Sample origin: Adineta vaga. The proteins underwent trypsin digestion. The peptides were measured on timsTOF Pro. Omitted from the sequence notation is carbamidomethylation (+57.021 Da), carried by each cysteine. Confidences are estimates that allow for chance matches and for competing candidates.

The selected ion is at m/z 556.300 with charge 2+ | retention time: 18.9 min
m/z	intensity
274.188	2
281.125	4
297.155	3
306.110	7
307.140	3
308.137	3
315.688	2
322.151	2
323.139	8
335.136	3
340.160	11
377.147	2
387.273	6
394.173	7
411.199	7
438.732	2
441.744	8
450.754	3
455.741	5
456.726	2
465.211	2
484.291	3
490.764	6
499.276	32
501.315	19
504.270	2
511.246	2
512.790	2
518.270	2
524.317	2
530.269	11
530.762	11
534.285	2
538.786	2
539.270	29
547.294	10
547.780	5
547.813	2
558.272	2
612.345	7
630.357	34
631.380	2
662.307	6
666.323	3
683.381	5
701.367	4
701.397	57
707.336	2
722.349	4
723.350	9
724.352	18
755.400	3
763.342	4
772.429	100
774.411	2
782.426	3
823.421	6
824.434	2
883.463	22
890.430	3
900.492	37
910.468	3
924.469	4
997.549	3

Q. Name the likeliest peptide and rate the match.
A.
1) NPQAAENIVR (0.99)

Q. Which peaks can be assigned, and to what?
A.
  274.19 y2+
  297.16 int PQA
  315.69 y5++
  322.15 b3-H2O+
  323.14 b3-NH3+
  340.16 b3+
  387.27 y3+
  394.17 b4-NH3+
  411.20 b4+
  441.74 y8-H2O++
  450.75 y8++
  465.21 b5-NH3+
  484.29 y4-NH3+
  490.76 y9-NH3++
  499.28 y9++
  501.32 y4+
  547.29 parent-H2O++
  547.78 parent-NH3++
  612.35 y5-H2O+
  630.36 y5+
  683.38 y6-H2O+
  701.40 y6+
  755.40 y7-NH3+
  772.43 y7+
  883.46 y8-NH3+
  900.49 y8+
  997.55 y9+

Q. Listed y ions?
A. y2, y3, y4, y5, y6, y7, y8 and y9.

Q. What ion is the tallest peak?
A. The peak at m/z 772.429 is y7+: the last 7 residues (AAENIVR), charge 1+.

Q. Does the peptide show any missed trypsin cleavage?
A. Zero.